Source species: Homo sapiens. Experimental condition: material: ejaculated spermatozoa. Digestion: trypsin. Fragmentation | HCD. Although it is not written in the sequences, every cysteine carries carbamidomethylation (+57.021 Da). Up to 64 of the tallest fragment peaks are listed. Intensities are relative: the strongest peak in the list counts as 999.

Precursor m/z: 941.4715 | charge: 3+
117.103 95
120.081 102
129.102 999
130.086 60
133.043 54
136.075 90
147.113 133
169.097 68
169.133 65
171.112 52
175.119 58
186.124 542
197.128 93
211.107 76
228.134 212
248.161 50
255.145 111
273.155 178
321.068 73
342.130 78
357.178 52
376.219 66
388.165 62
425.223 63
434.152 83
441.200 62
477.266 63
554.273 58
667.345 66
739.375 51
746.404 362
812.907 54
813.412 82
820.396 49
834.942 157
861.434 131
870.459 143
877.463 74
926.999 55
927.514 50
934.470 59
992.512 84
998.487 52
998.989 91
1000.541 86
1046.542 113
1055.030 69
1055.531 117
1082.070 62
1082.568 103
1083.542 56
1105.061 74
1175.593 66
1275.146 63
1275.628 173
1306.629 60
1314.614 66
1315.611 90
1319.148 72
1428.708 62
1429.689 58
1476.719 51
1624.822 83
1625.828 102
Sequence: GKSPDEVLENIYGLMEGKDPATTGATK at M+1
Confidence: fairly confident
Also possible: nothing close
Mods: none | Elemental formula: C121H197N31O44S | Calculated mass: 2820.3851 Da | Protein: Tubulin polymerization-promoting protein family member 2 (TPPP2, P59282) | Protein's organism: Homo sapiens | Precursor neutral mass: 2821.393 Da (M+1 peak)
Fragment matches: y1-H2O (129.102), y1-NH3 (130.086), Imm-Y (136.075), y1 (147.113), b2-NH3 (169.097), b2 (186.124), y2 (248.161), b3-H2O (255.145), b3 (273.155), internal PDE (342.130), b7++ (357.178), y4 (376.219), internal PDEV (441.200), y5 (477.266), y8 (746.404), y16++ (820.396), y9 (861.434), y19++ (998.487), y19++ isotope (998.989), y11 (1046.542), y20++ (1055.030), y20++ isotope (1055.531), y12 (1175.593), y13 (1306.629)